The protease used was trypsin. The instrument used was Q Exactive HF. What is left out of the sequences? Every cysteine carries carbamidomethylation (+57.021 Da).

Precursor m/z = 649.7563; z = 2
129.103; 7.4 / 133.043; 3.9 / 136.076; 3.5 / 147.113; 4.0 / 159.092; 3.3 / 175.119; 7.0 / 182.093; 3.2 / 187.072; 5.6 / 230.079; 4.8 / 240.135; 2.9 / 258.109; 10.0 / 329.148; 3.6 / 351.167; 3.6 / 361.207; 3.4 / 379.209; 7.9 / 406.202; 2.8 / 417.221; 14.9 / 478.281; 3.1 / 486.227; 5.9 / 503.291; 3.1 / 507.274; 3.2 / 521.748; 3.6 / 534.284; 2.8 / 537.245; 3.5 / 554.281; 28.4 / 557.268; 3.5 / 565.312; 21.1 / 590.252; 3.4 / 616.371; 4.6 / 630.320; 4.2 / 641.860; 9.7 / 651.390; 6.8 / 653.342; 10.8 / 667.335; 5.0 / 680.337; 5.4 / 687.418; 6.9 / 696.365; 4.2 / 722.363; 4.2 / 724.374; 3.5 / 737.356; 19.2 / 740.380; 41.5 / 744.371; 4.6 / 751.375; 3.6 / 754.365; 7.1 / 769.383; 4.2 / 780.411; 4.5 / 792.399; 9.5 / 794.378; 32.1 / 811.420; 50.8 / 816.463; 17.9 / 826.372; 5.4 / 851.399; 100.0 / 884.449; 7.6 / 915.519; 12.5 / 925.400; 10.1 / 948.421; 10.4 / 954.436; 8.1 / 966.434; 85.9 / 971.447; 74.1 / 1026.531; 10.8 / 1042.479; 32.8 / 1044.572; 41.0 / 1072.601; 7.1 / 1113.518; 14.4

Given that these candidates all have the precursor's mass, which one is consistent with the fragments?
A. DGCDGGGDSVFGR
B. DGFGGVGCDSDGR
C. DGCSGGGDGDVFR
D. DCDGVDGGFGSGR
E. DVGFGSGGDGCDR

A, i.e. DGCDGGGDSVFGR. Counting the matched b and y ions gives 9 for A, 2 for B, 2 for C, 2 for D and 1 for E.

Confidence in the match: very high
Peaks accounted for:
| m/z | ion |
|---|---|
| 133.043 | Imm-C(cam) |
| 175.119 | y1 |
| 230.079 | DGG internal |
| 379.209 | y3 |
| 478.281 | y4 |
| 565.312 | y5 |
| 680.337 | y6 |
| 737.356 | y7 |
| 794.378 | y8 |
| 851.399 | y9 |
| 948.421 | y10-H2O |
| 966.434 | y10 |